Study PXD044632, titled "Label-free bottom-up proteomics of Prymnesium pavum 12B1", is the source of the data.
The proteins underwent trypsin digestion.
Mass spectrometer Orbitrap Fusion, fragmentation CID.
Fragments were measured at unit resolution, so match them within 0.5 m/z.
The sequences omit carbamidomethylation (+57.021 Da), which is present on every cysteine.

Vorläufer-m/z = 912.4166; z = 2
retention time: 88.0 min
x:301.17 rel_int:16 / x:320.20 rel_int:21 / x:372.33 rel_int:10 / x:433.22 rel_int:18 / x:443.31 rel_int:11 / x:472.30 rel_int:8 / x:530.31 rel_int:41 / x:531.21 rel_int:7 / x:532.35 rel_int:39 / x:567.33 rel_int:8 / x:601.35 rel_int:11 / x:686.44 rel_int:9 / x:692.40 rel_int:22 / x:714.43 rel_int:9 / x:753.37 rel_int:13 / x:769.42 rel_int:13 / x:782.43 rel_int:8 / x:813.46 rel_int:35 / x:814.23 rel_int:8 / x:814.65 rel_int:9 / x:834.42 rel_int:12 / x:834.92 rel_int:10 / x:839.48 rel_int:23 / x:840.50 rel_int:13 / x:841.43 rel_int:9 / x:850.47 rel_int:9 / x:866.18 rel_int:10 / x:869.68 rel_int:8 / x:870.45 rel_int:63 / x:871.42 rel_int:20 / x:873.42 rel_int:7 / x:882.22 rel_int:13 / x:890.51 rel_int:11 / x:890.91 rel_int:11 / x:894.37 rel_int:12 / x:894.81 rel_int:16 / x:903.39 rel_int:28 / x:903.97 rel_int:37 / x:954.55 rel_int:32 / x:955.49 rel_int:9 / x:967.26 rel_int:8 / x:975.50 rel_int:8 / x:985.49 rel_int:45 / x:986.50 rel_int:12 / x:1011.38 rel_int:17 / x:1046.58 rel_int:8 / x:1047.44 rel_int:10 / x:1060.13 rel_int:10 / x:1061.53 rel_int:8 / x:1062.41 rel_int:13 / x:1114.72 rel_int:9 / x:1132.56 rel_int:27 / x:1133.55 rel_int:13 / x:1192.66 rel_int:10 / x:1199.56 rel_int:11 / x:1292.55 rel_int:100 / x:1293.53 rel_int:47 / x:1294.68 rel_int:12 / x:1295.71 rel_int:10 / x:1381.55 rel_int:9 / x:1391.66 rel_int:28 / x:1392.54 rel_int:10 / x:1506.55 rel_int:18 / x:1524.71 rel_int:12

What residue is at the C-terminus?
Arginine, written R.

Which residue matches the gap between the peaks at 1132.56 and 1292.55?
The match is cysteine (C) with carbamidomethylation: gap 159.99, residue mass 160.03.

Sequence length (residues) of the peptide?
It contains 17 residues.

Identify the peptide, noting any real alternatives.
GVYLVCFDGPDASNGPR
Reliability: 99%
Other contenders: -

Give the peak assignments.
- b3, 320.20
- b4, 433.22
- y4, 443.31
- y5, 530.31
- y5 iso1, 531.21
- b5, 532.35
- y6, 601.35
- b6, 692.40
- y8, 813.46
- y15++, 834.42
- b7, 839.48
- b7 iso1, 840.50
- y9, 870.45
- y9 iso1, 871.42
- parent-H2O++, 903.39
- b8, 954.55
- b8 iso1, 955.49
- y10, 985.49
- y10 iso1, 986.50
- b9, 1011.38
- y11, 1132.56
- y11 iso1, 1133.55
- y12, 1292.55
- y12 iso1, 1293.53
- b13, 1381.55
- y13, 1391.66
- y13 iso1, 1392.54
- a15, 1524.71

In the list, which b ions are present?
b3, b4, b5, b6, b7, b8, b9 and b13.

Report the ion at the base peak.
Assignment for m/z 1292.55: y12, i.e. the last 12 residues (CFDGPDASNGPR), charge 1+.